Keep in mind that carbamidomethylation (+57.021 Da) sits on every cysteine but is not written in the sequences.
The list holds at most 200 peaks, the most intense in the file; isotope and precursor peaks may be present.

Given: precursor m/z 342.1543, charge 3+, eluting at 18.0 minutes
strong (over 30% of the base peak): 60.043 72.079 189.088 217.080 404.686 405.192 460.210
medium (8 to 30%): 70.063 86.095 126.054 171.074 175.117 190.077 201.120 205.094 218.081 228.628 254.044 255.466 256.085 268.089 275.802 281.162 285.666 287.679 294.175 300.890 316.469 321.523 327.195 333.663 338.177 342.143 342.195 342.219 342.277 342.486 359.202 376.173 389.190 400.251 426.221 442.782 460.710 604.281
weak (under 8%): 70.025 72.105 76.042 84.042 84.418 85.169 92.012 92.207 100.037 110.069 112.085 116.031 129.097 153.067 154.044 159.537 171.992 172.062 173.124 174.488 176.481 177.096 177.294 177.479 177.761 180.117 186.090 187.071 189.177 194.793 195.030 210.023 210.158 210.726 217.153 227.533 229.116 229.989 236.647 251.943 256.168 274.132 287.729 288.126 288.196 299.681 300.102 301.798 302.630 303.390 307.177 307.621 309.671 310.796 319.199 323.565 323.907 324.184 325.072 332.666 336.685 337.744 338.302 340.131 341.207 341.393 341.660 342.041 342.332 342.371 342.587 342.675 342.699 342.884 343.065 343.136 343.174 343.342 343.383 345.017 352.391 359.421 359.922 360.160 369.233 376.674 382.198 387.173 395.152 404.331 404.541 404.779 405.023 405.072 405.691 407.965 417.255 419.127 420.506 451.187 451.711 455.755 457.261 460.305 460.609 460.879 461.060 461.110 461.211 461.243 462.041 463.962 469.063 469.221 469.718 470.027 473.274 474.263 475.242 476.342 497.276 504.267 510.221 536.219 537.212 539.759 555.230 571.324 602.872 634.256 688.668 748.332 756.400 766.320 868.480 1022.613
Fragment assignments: [(60.04, "a1"), (84.04, "immonium E-H2O"), (110.07, "immonium H"), (112.09, "immonium R-NH3"), (175.12, "y1"), (189.09, "a2"), (217.08, "b2"), (218.08, "b2 isotope"), (256.09, "b3-H2O"), (338.18, "y2"), (376.17, "y5++"), (376.67, "y5++ isotope"), (404.69, "y6++"), (460.21, "y7-H2O++"), (460.71, "y7-H2O++ isotope"), (475.24, "y3"), (604.28, "y4")]
Putative peptide: SEGFEHYR, probability 99%
Monoisotopic mass: 1023.4410 Da; Precursor mass error: +0.1 ppm; Cleavages seen: 6 of 7; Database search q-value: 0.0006

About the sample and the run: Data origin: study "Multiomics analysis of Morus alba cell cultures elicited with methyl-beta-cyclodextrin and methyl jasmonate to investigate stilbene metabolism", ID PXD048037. Biological source: Morus alba. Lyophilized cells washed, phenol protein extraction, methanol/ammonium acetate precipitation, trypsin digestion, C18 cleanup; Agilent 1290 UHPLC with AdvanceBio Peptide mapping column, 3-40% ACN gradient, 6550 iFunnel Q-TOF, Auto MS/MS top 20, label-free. Conditions of this sample: material: suspension culture cells; extract: total protein, phenol extraction, tryptic digest. The proteins underwent trypsin digestion. Instrument used: 6550 iFunnel Q-TOF LC/MS. Fragmentation used: CID.